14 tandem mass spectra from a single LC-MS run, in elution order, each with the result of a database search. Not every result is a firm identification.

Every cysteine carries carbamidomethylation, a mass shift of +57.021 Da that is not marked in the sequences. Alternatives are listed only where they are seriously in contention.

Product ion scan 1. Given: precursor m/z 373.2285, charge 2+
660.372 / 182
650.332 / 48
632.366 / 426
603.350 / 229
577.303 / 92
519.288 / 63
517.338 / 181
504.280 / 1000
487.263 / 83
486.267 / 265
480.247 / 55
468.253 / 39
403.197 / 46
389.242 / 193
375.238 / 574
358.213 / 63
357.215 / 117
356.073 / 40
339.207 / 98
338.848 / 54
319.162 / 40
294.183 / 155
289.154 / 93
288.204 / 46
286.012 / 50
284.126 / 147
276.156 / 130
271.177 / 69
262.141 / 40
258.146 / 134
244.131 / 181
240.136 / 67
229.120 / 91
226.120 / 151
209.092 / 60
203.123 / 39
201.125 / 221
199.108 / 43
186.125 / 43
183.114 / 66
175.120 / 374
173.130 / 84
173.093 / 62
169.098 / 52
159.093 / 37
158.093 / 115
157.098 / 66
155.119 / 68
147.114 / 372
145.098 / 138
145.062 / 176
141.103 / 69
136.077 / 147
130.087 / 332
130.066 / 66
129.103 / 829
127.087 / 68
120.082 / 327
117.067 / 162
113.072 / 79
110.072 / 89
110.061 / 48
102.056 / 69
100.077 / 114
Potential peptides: no reliable match
Observed mass: 744.442 Da

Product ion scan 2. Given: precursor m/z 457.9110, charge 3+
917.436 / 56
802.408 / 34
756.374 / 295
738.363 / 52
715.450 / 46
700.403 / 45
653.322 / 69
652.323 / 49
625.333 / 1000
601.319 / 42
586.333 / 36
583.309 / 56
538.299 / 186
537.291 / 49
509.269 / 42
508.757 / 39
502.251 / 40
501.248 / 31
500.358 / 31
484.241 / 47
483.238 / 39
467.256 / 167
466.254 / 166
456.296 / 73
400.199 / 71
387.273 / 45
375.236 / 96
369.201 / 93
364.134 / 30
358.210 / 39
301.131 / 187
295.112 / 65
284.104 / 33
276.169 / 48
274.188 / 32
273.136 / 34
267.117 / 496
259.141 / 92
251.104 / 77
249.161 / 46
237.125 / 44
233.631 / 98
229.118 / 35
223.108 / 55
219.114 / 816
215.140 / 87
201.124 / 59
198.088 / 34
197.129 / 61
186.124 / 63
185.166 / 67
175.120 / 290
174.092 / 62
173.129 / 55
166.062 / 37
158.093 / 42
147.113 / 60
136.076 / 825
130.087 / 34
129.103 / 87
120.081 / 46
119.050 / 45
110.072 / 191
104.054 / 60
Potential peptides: {"EIIVDTDEGPRK": "moderate"}
Observed mass: 1370.711 Da
Annotation:
ion	m/z
y(1)	147.11
y(5)	586.33
y(7)	802.41
y(8)	917.44
y(9)^2	508.76
y(1)-H2O	129.10
y(1)-NH3	130.09
a(2)	215.14

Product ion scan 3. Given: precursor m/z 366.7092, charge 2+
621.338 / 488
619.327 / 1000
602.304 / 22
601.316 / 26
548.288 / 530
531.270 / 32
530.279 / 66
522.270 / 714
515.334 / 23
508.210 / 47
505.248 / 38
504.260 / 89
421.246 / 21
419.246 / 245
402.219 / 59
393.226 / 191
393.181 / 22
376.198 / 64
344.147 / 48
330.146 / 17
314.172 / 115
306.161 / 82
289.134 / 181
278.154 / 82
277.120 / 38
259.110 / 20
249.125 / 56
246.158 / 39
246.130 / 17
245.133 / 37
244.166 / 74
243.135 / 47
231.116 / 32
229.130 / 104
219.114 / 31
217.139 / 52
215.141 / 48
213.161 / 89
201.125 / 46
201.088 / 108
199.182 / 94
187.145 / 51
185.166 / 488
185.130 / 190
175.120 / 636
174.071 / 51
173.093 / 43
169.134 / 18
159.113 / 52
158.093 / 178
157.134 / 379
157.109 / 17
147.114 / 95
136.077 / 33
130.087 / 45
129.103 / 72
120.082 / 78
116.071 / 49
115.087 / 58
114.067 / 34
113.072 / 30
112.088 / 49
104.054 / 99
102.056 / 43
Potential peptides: no peptide assigned
Observed mass: 731.404 Da

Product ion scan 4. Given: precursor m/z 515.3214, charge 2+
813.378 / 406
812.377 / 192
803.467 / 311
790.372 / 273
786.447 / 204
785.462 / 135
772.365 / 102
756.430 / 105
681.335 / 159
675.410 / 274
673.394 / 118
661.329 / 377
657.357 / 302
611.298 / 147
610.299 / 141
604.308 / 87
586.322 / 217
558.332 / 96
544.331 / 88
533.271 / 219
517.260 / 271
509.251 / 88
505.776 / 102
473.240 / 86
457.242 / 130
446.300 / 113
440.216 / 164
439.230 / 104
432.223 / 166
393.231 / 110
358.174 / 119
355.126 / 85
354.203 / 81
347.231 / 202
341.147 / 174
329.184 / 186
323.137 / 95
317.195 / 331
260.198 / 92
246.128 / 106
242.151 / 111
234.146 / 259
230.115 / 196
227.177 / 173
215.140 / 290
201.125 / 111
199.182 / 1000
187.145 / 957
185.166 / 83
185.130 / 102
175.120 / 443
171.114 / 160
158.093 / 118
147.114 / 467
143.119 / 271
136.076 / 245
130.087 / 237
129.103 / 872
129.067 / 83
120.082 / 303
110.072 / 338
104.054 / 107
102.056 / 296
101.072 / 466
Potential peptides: {"IIQTQVISK": "high"}
Modified residues: none | Observed mass: 1028.628 Da | Residues whose order the peaks leave open: T4-Q5
Annotation:
ion	m/z
y(1)	147.11
y(2)	234.15
y(3)	347.23
y(4)	446.30
y(6)	675.41
y(7)	803.47
b(2)	227.18
y(1)-H2O	129.10
y(1)-NH3	130.09
y(4)-NH3^2	215.14
y(7)-H2O	785.46
y(7)-NH3	786.45
y(7)-H2O^2	393.23
a(2)	199.18
internal-TQV	329.18
internal-QTQ	358.17
internal-QTQV	457.24
immonium Q	101.07

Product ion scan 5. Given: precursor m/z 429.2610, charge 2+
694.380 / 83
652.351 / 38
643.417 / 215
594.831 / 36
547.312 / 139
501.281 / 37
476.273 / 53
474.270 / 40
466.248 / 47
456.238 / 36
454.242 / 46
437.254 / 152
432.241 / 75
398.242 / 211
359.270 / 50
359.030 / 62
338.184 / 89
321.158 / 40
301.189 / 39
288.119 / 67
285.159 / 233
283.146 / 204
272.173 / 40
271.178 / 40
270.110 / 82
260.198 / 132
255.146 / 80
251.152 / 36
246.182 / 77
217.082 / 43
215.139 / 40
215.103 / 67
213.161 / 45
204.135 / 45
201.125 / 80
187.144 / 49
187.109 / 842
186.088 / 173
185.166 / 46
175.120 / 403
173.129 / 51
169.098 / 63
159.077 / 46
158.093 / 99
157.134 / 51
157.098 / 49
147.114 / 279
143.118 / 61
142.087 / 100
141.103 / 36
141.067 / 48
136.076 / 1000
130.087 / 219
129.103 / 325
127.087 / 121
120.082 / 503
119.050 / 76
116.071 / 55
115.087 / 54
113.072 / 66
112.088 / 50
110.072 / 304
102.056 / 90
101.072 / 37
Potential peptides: {"DVGQVLVK": "low"}
Observed mass: 856.507 Da
Annotation:
ion	m/z
y(1)	147.11
y(2)	246.18
y(3)	359.27
y(6)	643.42
b(2)	215.10
y(1)-H2O	129.10
y(1)-NH3	130.09
b(7)-NH3	694.38
a(2)	187.11
internal-VGQ	285.16
internal-GQVL	398.24
immonium Q	101.07

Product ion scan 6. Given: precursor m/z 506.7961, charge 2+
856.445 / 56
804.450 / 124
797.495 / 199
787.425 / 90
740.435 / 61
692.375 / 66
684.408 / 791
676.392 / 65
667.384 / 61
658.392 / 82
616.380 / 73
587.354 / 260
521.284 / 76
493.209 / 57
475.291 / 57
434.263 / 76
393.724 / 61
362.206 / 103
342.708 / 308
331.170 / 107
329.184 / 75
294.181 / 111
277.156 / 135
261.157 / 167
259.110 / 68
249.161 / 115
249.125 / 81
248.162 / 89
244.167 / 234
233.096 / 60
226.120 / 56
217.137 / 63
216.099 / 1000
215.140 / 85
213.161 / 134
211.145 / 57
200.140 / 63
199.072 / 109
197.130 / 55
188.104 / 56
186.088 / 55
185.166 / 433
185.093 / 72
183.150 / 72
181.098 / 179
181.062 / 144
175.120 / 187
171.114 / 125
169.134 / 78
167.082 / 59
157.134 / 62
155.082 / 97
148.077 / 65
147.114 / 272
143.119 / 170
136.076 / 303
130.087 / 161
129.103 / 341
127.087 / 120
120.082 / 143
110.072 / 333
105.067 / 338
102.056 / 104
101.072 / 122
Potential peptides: {"SQLPPLTTR": "moderate"}
Observed mass: 1011.578 Da
Annotation:
ion	m/z
y(1)	175.12
y(5)	587.35
y(5)^2	294.18
y(6)	684.41
y(6)^2	342.71
y(7)	797.50
b(2)	216.10
b(3)	329.18
y(6)-NH3	667.38
b(2)-NH3	199.07
a(2)	188.10
immonium Q	101.07

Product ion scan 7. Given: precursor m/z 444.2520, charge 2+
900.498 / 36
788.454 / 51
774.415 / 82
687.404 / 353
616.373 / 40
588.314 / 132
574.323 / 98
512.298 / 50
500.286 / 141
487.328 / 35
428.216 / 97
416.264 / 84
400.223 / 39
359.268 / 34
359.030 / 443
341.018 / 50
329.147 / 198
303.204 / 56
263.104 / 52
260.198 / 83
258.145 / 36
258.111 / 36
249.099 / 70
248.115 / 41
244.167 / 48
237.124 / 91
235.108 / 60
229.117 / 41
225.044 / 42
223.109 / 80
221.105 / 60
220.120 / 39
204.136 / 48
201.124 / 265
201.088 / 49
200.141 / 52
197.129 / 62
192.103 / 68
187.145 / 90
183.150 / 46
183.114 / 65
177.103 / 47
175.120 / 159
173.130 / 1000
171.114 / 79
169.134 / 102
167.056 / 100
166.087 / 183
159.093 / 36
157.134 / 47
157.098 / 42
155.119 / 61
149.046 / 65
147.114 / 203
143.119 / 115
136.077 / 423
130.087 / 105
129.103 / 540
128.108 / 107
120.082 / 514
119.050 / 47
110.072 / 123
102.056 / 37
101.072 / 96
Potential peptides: {"ISGKNPSGK": "moderate"}
Observed mass: 886.489 Da
Annotation:
ion	m/z
y(1)	147.11
y(2)	204.14
y(8)	774.42
b(2)	201.12
b(3)	258.15
b(5)	500.29
y(1)-H2O	129.10
y(1)-NH3	130.09
b(2)-H2O	183.11
a(2)	173.13

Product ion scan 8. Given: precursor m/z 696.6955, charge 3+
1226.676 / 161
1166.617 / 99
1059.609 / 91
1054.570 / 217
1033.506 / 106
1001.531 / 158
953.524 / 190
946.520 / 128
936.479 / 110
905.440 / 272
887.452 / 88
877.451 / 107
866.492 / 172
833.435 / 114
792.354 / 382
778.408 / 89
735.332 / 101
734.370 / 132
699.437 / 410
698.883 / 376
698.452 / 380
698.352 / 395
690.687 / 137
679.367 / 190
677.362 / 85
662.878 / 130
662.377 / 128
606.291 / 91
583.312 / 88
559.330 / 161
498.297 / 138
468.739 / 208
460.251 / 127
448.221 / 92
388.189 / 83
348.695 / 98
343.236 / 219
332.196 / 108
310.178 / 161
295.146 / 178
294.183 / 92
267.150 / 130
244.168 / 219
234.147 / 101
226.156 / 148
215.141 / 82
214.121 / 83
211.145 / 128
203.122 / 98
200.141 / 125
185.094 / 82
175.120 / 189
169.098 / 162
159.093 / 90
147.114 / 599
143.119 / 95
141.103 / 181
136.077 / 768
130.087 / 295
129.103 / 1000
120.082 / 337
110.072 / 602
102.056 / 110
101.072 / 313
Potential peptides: unknown
Observed mass: 2087.065 Da

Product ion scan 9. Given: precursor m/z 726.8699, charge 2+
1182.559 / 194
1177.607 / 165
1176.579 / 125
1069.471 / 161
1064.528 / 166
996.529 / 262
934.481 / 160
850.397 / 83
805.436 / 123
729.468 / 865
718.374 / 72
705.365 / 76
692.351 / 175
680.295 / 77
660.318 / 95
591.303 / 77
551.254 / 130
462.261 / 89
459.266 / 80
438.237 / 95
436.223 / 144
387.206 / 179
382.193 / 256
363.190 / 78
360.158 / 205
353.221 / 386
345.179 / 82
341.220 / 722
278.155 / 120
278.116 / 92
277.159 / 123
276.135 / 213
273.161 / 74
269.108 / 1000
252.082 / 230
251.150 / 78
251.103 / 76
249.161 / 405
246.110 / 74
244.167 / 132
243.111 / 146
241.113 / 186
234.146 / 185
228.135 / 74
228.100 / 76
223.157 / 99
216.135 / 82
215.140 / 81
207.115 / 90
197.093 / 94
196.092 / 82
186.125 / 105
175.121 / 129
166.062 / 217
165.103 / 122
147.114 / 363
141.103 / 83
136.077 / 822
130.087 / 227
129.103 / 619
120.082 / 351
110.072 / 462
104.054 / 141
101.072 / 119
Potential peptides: {"IYNQELTEVESK": "very high"}
Modified residues: none | Observed mass: 1451.725 Da | Residues whose order the peaks leave open: I1-Y2, N3-Q4
Annotation:
ion	m/z
y(1)	147.11
y(2)	234.15
y(3)	363.19
y(4)	462.26
y(5)	591.30
y(6)	692.35
y(7)	805.44
y(8)	934.48
y(10)	1176.58
b(2)	277.16
y(1)-H2O	129.10
y(1)-NH3	130.09
y(2)-H2O	216.14
y(3)-H2O	345.18
a(2)	249.16
immonium Q	101.07
immonium Y	136.08

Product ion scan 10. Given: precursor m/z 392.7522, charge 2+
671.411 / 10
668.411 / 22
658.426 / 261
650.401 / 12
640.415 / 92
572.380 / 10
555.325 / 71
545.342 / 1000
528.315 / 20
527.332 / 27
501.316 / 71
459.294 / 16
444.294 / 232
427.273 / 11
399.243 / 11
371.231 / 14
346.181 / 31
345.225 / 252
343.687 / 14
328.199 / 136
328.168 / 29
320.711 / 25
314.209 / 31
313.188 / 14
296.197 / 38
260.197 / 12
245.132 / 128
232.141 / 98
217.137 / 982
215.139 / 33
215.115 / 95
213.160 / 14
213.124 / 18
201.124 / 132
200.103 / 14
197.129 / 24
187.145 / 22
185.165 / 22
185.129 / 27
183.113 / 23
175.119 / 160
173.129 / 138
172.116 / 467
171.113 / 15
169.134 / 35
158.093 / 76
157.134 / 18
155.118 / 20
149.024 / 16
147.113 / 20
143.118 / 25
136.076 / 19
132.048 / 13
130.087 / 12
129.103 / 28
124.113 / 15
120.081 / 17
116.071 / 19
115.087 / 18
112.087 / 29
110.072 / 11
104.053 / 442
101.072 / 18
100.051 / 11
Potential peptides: no reliable match
Observed mass: 783.490 Da

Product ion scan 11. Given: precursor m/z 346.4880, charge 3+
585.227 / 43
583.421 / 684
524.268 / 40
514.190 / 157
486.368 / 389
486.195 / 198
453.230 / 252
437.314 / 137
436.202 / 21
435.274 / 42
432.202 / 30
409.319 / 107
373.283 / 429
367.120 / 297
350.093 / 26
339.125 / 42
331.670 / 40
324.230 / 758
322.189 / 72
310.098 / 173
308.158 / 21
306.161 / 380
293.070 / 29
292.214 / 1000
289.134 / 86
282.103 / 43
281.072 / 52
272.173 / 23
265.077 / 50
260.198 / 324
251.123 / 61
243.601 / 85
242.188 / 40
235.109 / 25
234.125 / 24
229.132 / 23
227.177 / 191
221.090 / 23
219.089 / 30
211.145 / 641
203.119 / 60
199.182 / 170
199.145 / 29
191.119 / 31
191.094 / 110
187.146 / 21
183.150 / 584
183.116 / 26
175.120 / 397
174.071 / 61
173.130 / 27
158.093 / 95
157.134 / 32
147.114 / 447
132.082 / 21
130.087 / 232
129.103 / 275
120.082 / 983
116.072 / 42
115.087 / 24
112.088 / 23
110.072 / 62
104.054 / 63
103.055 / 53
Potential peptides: not identified
Observed mass: 1036.442 Da

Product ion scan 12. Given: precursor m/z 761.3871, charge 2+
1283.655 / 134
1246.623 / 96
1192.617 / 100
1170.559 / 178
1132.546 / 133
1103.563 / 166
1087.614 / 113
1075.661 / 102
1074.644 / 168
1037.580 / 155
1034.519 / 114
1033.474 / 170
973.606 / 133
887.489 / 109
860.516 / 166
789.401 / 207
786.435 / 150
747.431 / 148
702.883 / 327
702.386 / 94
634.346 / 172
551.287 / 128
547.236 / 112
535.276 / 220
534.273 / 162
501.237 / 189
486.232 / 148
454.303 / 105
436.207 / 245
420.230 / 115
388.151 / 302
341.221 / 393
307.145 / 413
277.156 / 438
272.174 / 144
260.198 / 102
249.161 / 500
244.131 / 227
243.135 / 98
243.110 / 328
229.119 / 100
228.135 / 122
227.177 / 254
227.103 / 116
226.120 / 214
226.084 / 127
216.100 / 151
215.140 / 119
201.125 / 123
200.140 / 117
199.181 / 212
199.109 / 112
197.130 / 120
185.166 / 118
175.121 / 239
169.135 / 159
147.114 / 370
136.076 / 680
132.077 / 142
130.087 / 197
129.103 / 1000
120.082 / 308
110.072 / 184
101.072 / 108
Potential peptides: {"YIIVDEPESESIK": "moderate"}
Observed mass: 1520.760 Da
Annotation:
ion	m/z
y(1)	147.11
y(2)	260.20
y(7)	789.40
y(9)	1033.47
y(10)	1132.55
b(2)	277.16
y(1)-H2O	129.10
y(1)-NH3	130.09
a(2)	249.16
immonium Y	136.08

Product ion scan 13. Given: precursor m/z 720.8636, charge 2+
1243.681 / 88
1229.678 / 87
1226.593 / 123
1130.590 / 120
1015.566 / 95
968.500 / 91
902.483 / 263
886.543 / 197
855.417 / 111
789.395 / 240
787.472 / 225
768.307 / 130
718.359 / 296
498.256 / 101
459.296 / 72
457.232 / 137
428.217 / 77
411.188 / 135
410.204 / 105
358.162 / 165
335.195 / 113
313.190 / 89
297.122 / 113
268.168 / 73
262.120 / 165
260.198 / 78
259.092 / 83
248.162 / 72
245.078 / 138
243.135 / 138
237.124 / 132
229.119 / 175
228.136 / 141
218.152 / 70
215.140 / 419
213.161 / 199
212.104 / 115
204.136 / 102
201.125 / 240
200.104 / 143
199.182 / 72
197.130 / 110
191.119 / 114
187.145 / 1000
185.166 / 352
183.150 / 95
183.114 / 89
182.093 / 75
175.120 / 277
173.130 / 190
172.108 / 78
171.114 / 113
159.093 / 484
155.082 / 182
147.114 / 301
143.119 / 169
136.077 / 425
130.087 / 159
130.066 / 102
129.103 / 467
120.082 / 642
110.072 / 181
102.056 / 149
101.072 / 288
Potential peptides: no confident match
Observed mass: 1439.713 Da

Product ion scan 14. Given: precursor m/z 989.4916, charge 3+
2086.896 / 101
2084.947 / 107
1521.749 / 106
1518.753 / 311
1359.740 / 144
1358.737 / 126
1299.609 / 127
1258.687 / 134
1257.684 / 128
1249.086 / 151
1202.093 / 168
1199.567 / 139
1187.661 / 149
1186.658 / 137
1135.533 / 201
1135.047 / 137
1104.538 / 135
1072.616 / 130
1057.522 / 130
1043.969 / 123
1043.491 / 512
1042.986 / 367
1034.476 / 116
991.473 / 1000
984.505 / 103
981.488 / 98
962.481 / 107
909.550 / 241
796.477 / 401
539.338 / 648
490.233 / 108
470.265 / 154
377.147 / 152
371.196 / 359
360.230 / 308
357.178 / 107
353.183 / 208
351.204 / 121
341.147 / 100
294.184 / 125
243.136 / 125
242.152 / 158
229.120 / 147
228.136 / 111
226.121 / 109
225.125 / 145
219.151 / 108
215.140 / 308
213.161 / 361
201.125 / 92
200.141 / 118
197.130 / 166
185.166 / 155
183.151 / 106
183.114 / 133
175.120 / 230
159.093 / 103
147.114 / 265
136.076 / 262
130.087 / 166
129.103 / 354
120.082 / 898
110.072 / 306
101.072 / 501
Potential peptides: no peptide assigned
Observed mass: 2965.453 Da

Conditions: Material from Candida albicans was analysed. Recorded for this sample: material: isolated mitochondria; extract: FASP trypsin digest. Protein digestion was performed with trypsin. Peptides were fragmented with HCD and the spectra were recorded on LTQ Orbitrap Elite.